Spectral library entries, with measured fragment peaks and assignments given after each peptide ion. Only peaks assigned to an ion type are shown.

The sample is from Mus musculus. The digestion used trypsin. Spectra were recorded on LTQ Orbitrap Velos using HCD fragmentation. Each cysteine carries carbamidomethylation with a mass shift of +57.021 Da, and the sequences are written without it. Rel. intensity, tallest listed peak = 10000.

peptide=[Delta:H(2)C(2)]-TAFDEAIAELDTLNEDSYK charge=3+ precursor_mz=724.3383
171.112:9329 = a(2); 181.096:2242 = b(2)-H2O; 199.107:8960 = b(2); 310.170:2129 = y(2); 316.115:3637 = internal-DEA;
346.175:2595 = b(3); 397.204:3554 = y(3); 461.205:5160 = b(4); 463.182:2891 = internal-AFDE; 590.239:5766 = b(5);
641.275:2889 = y(5); 661.279:10000 = b(6); 755.313:4754 = y(6); 868.391:2023 = y(7); 969.447:1812 = y(8);
1022.479:1575 = y(18)^2; 1084.464:2235 = y(9)
Confidence: highly likely, 90%

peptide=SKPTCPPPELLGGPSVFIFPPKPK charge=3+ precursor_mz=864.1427
199.108:558 = b(2)-NH3; 212.101:411 = internal-GGP; 216.136:568 = b(2); 224.103:602 = internal-GPS-H2O; 226.156:2944 = y(2)-H2O;
242.112:374 = internal-GPS; 244.167:2491 = y(2); 266.151:503 = internal-PSV-H2O; 284.161:514 = internal-PSV; 323.208:5586 = internal-PPK;
340.184:774 = internal-PEL; 372.255:408 = y(3); 421.206:1328 = internal-PPPE; 431.225:464 = internal-PSVF; 437.239:450 = internal-PPEL;
469.312:977 = y(4); 470.278:782 = internal-FPPK; 566.365:10000 = y(5); 713.433:2467 = y(6); 973.586:2566 = y(8);
1072.646:491 = y(9); 1256.715:874 = y(11); 1313.736:589 = y(12); 1370.802:1450 = y(13); 1483.865:520 = y(14)
Confidence: almost certain, 99%